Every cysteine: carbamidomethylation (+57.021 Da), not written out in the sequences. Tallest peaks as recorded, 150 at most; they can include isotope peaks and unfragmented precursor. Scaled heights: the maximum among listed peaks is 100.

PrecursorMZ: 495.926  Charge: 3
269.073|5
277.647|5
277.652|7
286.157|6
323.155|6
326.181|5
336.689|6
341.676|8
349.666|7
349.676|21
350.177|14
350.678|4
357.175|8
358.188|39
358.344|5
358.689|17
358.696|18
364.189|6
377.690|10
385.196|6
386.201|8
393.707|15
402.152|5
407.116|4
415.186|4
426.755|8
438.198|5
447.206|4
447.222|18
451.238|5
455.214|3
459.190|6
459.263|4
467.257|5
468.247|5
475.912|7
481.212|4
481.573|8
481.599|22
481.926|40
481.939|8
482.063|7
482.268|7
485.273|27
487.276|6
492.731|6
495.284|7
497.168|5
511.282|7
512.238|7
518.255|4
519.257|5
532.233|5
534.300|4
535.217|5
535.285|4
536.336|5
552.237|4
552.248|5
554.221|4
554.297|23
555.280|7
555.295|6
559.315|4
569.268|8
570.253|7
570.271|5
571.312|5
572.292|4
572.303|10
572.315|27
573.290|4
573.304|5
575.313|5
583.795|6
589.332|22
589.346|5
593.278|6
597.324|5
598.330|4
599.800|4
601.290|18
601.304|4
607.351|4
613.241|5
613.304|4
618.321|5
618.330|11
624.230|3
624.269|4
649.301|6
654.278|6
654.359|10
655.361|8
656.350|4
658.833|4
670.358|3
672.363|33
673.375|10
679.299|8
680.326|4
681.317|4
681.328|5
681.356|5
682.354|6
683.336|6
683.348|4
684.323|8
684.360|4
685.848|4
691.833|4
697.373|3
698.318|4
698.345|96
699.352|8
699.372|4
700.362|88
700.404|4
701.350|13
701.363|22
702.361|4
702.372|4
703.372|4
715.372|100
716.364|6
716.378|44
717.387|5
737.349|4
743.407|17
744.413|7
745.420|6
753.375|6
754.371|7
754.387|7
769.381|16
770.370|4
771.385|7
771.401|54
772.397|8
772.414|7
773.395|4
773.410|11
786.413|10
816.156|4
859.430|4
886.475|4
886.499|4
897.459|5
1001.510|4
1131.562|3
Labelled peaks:
447.222 → y4
618.321 → y5 +K(+43.01)
715.372 → y6 +P
358.188 → y6(2+)
786.413 → y7 +A
393.707 → y7(2+)
1001.510 → y9 +SQ
485.273 → b4
572.303 → b5 +S
700.362 → b6 +Q
771.401 → b7 +A
386.201 → b7(2+)
613.304 → b11(2+)
601.290 → y5-NH3
697.373 → y6-H2O
698.345 → y6-NH3
349.676 → y6-NH3(2+)
769.381 → y7-NH3
385.196 → y7-NH3(2+)
897.459 → y8-NH3
492.731 → y9-NH3(2+)
467.257 → b4-H2O
468.247 → b4-NH3
554.297 → b5-H2O
555.280 → b5-NH3
277.652 → b5-H2O(2+)
682.354 → b6-H2O
683.336 → b6-NH3
341.676 → b6-H2O(2+)
753.375 → b7-H2O
754.371 → b7-NH3
377.690 → b7-NH3(2+)
511.282 → b9-H2O(2+)
672.363 → a6
743.407 → a7
357.175 → internal LNE
569.268 → internal PK(+43.01)ADN
350.177 → y6-NH3(2+)+i
350.678 → y6-NH3(2+)+2i
358.689 → y6(2+)+i
555.295 → b5-H2O+i
570.271 → internal PK(+43.01)ADN+i
573.304 → b5+i
699.352 → y6-NH3+i
701.363 → b6+i
702.361 → b6+2i
702.372 → b6+2i
703.372 → b6+3i
716.378 → y6+i
717.387 → y6+2i
744.413 → a7+i
745.420 → a7+2i
772.397 → b7+i
773.395 → b7+2i
Matches:
1. KLNESQAPK(+43.01)ADNK - good
Mods: carbamylation on K9
Matched intensity: 59%
Taxon: Staphylococcus aureus
Neutral mass: 1484.756 Da
Residues the ladder does not order: K1-E4, A10-D11, N12-K13

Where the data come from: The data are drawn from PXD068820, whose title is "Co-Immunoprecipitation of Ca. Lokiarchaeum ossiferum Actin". Biological source: Candidatus Lokiarchaeum ossiferum. Experimental condition: material: formaldehyde-crosslinked cell lysate; treatment: anti-Lokiactin antibody pull-down; extract: immunoprecipitation, on-bead digest. Peptides were generated by digestion with trypsin. The mass spectrometer used for acquisition was timsTOF HT.